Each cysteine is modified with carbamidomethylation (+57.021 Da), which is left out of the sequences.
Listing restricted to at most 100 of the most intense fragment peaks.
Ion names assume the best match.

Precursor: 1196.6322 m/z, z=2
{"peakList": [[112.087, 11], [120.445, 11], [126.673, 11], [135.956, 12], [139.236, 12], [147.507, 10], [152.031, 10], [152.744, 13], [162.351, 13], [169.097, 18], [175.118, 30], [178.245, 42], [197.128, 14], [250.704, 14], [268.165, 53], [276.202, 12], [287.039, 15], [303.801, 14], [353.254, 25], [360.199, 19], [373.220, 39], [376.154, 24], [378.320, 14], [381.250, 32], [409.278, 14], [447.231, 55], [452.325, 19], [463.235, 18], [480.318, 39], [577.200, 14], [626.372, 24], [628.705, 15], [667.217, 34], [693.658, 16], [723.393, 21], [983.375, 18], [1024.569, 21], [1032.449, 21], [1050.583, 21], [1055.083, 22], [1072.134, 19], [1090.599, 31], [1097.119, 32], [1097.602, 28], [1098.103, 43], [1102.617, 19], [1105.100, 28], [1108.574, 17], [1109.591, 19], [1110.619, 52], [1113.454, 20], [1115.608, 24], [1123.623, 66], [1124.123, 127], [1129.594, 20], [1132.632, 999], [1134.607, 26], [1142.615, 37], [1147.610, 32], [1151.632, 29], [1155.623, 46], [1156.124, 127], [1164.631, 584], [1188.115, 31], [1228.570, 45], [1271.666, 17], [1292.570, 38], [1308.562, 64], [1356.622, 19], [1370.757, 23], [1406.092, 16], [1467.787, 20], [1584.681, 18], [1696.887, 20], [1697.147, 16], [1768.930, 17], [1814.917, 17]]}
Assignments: [(175.12, "y1 +R"), (373.22, "y3 +PT"), (626.37, "y5 +PR"), (169.10, "b2 +AP"), (268.17, "b3 +V"), (381.25, "b4 +I"), (480.32, "b5 +V"), (723.39, "y6-17"), (1050.58, "y9-64"), (1151.63, "y10-64"), (353.25, "a4"), (452.33, "a5"), (1164.63, "prec-64(2+)"), (1188.12, "prec-17(2+)"), (112.09, "imm R-17")]
Candidates, best first:
- APVIVATQM(ox)LHTM(ox)INNPRPTR (confidence 90%)
Modifications: oxidation on M9 and oxidation on M13
Calculated mass: 2391.2515 Da
Error: -0.7 ppm
Intensity explained: 27%
Order not shown by the fragments: A1-P2, A6-N16, P17-R18, P19-T20

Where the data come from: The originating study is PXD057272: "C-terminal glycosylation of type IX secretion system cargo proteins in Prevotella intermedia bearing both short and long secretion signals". Derived from Prevotella intermedia ATCC 25611 = DSM 20706. Recorded for this sample: strain: ATCC 25611; medium: brain-heart infusion and tryptic soy broth with hemin, vitamin K and cysteine; time: 24 h growth. Digested with trypsin. Acquired on Orbitrap Fusion Lumos.